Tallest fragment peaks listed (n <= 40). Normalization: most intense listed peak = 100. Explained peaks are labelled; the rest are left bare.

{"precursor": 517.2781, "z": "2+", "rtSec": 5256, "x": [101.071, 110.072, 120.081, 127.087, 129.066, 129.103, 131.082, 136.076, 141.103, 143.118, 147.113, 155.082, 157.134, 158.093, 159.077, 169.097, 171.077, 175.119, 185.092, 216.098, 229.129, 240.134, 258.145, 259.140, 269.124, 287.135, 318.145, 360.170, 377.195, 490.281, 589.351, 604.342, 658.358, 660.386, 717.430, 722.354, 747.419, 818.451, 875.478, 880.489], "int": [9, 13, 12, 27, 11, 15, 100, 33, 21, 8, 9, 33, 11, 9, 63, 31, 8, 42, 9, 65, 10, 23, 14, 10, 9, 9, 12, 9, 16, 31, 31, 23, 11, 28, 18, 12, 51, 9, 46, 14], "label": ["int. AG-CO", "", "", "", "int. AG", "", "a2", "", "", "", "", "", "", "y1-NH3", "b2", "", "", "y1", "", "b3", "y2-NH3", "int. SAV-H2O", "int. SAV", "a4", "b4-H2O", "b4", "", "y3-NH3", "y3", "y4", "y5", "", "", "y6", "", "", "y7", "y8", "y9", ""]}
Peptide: SAGASAVLMAR [firm, 99%]
Molecular formula: C42H76N14O14S; Calculated mass: 1032.5386 Da; Cleavages seen: 8 of 10; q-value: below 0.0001; Source protein: Large ribosomal subunit protein uL2 (rplB, Q7WRC2); Order taken from the database: S1-A2, M9-A10

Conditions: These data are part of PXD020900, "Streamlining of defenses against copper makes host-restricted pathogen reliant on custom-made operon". The sample was taken from Bordetella bronchiseptica. Recorded for this sample: material: cells; medium: Stainer-Scholte medium. Digestion: trypsin. MS instrument: Q Exactive.